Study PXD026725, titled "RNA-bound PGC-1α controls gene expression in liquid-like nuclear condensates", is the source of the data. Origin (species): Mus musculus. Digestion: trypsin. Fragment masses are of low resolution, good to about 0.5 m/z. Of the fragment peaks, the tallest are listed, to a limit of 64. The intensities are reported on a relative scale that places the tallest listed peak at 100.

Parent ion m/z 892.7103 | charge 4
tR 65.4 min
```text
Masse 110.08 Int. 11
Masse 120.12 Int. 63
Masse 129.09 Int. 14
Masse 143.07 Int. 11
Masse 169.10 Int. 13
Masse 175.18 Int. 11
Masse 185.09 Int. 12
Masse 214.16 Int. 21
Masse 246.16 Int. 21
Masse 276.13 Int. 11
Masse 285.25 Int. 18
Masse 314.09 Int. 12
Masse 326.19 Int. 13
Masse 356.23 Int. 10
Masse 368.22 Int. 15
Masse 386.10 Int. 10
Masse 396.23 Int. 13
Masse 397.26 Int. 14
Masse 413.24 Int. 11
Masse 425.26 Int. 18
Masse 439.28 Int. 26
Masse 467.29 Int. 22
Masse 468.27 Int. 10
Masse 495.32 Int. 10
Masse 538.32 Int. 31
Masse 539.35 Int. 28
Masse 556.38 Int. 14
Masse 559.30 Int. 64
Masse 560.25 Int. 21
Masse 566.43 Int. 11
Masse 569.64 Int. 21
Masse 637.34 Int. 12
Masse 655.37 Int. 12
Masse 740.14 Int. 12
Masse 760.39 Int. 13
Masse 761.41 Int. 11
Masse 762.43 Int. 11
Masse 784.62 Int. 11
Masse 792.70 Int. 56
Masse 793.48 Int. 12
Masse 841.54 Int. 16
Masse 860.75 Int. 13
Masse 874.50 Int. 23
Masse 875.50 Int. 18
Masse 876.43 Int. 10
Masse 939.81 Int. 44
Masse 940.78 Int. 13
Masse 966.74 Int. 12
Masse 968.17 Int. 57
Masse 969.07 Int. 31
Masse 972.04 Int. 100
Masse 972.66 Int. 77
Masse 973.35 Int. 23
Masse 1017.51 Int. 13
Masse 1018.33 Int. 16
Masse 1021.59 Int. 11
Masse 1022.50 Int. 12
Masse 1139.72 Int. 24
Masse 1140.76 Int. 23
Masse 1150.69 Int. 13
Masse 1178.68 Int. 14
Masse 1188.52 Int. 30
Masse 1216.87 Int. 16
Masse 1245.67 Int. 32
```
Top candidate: AAAAATVVPPMVGGPPFVGPVGFGPADRGHLDSPEAR (0.90)
Mods: none; Elemental formula: C160H247N45O46S; Error: +0.8 ppm; Intensity explained: 58%; Bond coverage: 16 of 36; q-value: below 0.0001; Protein match: RNA-binding protein 42 (Rbm42, Q91V81); Residues: 101-137; Organism: Mus musculus; Observed mass: 3566.812 Da; Residues the ladder does not order: T6-V7, P9-G13, P16-F17, G19-V21, F23-D32, S33-E35
Assigned peaks:
m/z 110.08: imm H
m/z 120.12: imm F
m/z 143.07: b2
m/z 175.18: y1
m/z 214.16: b3
m/z 246.16: y2
m/z 285.25: b4
m/z 356.23: b5
m/z 439.28: b6-H2O
m/z 538.32: b7-H2O
m/z 556.38: b7
m/z 559.30: y5
m/z 560.25: y5 iso1
m/z 637.34: b8-H2O
m/z 655.37: b8
m/z 760.39: y22^3+
m/z 792.70: y23^3+
m/z 841.54: y16^2+
m/z 939.81: y18^2+ or y28^3+
m/z 968.17: y19^2+
m/z 972.04: y29^3+
m/z 972.66: b22^2+
m/z 1017.51: y20^2+
m/z 1139.72: y22^2+
m/z 1188.52: y23^2+
m/z 1216.87: y24^2+